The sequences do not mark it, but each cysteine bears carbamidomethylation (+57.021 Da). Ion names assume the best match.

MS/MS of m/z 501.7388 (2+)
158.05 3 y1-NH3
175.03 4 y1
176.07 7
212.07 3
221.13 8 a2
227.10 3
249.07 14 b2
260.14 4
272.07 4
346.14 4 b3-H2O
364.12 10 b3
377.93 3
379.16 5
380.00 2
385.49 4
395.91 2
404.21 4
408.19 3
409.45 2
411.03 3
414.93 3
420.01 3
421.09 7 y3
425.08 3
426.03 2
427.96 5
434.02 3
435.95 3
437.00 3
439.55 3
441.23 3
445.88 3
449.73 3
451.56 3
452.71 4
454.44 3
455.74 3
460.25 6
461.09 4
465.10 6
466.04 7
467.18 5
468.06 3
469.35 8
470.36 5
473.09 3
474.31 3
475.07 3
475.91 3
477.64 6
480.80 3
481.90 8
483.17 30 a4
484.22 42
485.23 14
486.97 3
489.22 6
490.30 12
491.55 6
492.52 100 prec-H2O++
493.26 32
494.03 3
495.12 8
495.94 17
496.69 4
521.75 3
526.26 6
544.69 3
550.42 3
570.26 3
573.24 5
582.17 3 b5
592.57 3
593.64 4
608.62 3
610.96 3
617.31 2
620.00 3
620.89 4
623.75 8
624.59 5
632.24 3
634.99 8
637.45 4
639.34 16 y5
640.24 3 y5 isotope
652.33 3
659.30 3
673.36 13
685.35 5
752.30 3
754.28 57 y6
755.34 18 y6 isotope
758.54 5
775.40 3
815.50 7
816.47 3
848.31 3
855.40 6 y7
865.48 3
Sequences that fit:
* FTDFAM(ox)VR (0.99)
Modified residues: oxidation on M6
Intensity explained: 39%
Backbone bonds with an ion: 5 of 7
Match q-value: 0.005
Observed mass: 1001.463 Da

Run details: Digestion enzyme: trypsin. Fragmentation method: CID. Fragment tolerance: 0.5 m/z.